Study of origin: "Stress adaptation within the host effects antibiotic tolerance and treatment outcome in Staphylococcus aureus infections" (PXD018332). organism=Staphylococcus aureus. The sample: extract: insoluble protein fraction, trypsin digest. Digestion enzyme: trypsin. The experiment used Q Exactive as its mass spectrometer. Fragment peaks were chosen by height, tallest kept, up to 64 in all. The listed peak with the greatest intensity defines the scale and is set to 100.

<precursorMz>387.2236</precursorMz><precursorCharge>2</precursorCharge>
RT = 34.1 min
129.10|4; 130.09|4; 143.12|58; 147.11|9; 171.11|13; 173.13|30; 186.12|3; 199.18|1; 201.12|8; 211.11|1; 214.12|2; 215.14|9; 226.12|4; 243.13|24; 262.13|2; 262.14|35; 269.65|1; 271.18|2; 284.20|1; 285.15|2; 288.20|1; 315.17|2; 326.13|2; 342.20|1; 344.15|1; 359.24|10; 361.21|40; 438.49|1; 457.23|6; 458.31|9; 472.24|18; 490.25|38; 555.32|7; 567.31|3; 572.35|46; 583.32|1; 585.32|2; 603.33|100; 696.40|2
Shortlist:
1. GLLEVDK	0.99
PTMs: none | Theoretical neutral mass: 772.4331 Da | Precursor mass error: -0.5 ppm | Share of listed intensity explained: 73% | Observed mass: 772.433 Da | Order taken from the database: G1-L2
Assignments:
  129.10 y1-18
  130.09 y1-17
  143.12 a2
  147.11 y1
  171.11 b2
  215.14 internal-LE-28
  243.13 internal-LE
  262.14 y2
  284.20 b3
  326.13 internal-EVD-18
  342.20 internal-LEV
  344.15 internal-EVD
  361.21 y3
  457.23 internal-LEVD
  472.24 y4-18
  490.25 y4
  585.32 y5-18
  603.33 y5